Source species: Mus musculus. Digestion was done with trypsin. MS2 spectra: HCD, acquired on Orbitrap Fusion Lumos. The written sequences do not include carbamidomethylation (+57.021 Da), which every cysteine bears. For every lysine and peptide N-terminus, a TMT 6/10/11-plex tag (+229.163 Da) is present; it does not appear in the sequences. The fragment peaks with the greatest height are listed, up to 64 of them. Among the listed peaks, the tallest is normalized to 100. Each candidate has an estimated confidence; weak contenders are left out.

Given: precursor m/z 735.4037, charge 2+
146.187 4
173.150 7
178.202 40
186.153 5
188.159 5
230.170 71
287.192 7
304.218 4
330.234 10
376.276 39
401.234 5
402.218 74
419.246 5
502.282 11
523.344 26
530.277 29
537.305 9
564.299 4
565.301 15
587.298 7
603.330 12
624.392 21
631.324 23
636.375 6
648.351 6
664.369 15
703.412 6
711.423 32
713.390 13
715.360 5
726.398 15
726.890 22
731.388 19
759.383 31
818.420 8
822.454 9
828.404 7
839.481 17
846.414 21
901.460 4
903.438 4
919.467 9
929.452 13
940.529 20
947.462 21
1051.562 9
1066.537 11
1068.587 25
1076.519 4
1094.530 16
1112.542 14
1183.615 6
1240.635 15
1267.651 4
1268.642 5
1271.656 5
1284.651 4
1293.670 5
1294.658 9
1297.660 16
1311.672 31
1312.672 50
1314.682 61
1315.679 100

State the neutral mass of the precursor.
Result 1468.793 Da; calc: (m/z − 1.00728) × 2.

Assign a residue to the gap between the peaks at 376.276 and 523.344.
The difference is 147.068, which corresponds to phenylalanine (F), residue mass 147.068.

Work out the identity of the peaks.
y1 (376.276), y2 (523.344), y3 (624.392), y4 (711.423), y5 (839.481), y6 (940.529), y7 (1068.587), y8 (1183.615), b1 (287.192), b2 (402.218), b3 (530.277), b4 (631.324), b5 (759.383), b6 (846.414), b7 (947.462), b8 (1094.530), y5-NH3 (822.454), y7-NH3 (1051.562), b6-H2O (828.404), b7-H2O (929.452), b8-H2O (1076.519), a3 (502.282), a4 (603.330), a5 (731.388), a6 (818.420), a7 (919.467), a8 (1066.537), p-H2O^2 (726.398), p-NH3^2 (726.890), whole tag (230.170)

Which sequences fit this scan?
GDQTQSTFK
Estimated confidence: secure